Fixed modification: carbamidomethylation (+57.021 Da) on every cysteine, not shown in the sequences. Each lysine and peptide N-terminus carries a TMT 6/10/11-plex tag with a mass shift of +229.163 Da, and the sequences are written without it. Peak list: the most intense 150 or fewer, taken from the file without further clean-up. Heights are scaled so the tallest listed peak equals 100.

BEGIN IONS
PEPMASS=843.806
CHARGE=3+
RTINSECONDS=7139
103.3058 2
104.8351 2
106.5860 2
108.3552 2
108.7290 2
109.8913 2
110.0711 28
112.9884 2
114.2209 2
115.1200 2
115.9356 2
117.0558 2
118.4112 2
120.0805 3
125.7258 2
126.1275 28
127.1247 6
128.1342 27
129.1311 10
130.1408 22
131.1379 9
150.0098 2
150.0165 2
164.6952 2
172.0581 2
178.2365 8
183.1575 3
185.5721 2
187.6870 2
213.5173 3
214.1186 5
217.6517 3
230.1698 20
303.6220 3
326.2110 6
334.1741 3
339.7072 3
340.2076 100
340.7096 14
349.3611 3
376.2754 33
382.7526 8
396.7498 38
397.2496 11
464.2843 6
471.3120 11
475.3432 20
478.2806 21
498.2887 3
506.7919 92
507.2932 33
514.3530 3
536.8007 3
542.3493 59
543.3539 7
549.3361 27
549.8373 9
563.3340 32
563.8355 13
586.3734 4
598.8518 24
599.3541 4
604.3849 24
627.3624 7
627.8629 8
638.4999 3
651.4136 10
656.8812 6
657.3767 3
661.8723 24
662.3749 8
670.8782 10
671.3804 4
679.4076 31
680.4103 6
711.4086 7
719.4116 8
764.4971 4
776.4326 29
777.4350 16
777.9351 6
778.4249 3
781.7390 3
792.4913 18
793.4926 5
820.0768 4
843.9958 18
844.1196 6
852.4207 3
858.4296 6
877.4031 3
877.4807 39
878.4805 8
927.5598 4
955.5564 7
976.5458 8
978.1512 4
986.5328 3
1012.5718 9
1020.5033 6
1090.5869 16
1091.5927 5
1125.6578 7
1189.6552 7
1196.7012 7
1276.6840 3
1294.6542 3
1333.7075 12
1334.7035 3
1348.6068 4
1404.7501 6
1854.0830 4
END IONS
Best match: AGLAHLYGIAGSVNVTGDEVK, probability 99%
Modified residues: only the fixed ones
Formula: C107[13C]8H187N27[15N]2O34
Matched intensity: 82%
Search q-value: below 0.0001
Protein: Fructose-1,6-bisphosphatase isozyme 2 (FBP2, A0ABI7WG32)
Precursor neutral mass: 2528.396 Da
Order taken from the database: A1-L3
Fragment matches: 340.2076 is b5++; 506.7919 is b8++; 542.3493 is b4; 877.4807 is y6; 396.7498 is b6++; 376.2754 is y1; 507.2932 is b8++ isotope; 563.3340 is b9++; 679.4076 is b5; 776.4326 is y5; 126.1275 is reporter ion; 110.0711 is immonium H; 128.1342 is reporter ion; 604.3849 is y3; 661.8723 is b12-H2O++; 598.8518 is b10++; 130.1408 is reporter ion; 478.2806 is b7++; 230.1698 is cleaved tag; 475.3432 is y2; 792.4913 is b6; 1090.5869 is y8; 777.4350 is y5 isotope; 340.7096 is b5++ isotope; 563.8355 is b9++ isotope; 1333.7075 is y11; 397.2496 is b6++ isotope; 471.3120 is b3; 651.4136 is a5; 670.8782 is b12++; 129.1311 is reporter ion; 1012.5718 is b8; 131.1379 is reporter ion; 627.8629 is b11++ isotope; 878.4805 is y6 isotope; 719.4116 is y4; 662.3749 is b12-H2O++ isotope; 976.5458 is y7; 543.3539 is b4 isotope; 955.5564 is b7; 711.4086 is b13-H2O++; 1196.7012 is b10; 1189.6552 is y9; 627.3624 is b11++; 1125.6578 is b9; 127.1247 is reporter ion; 680.4103 is b5 isotope; 1404.7501 is y12; 1091.5927 is y8 isotope; 793.4926 is b6 isotope; 214.1186 is internal VN; 586.3734 is y3-H2O; 927.5598 is a7; 671.3804 is b12++ isotope; 599.3541 is b10++ isotope; 764.4971 is a6; 1276.6840 is y10; 1334.7035 is y11 isotope; 514.3530 is a4; 334.1741 is internal LYG

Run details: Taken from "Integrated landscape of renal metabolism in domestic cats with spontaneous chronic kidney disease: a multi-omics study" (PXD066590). The sample was obtained from Felis catus. Digestion was done with trypsin. Instrument of acquisition: Orbitrap Fusion Lumos.